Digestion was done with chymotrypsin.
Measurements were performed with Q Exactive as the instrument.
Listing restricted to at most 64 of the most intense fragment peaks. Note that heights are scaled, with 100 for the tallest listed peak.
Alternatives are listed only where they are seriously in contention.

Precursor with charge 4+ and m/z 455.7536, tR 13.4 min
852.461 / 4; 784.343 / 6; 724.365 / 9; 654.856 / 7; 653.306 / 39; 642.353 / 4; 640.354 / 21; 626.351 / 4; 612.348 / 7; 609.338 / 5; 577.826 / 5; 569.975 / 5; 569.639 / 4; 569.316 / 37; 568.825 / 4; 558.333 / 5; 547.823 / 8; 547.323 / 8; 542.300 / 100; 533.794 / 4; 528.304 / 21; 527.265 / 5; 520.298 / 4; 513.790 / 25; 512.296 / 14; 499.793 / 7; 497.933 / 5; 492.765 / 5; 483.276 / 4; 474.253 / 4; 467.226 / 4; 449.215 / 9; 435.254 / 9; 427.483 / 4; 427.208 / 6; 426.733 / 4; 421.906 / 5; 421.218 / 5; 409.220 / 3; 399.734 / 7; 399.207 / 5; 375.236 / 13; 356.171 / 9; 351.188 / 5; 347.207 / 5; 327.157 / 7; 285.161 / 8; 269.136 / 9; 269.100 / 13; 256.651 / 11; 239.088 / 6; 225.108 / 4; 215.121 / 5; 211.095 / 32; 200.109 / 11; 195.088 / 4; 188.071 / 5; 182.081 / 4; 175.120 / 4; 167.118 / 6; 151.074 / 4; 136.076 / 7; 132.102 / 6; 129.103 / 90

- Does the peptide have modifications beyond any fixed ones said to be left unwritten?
  Nope.

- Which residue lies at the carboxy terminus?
  Leucine or isoleucine, symbol L/I.

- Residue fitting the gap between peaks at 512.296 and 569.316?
  The two peaks differ by 57.020; this matches glycine (G), residue mass 57.021.

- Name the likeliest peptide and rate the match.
  VDRGTIRVEGPAGHRSL
ID confidence: 0.99
Next best: none

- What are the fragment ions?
  132.10 -> y1; 256.65 -> y4 2+; 285.16 -> y5 2+; 351.19 -> internal GHR; 375.24 -> y3; 399.73 -> b7 2+; 512.30 -> y4; 513.79 -> b9 2+; 542.30 -> b10 2+; 569.32 -> y5; 626.35 -> b12 2+; 640.35 -> y6; 642.35 -> b6; 654.86 -> b13 2+; 852.46 -> y16-NH3 2+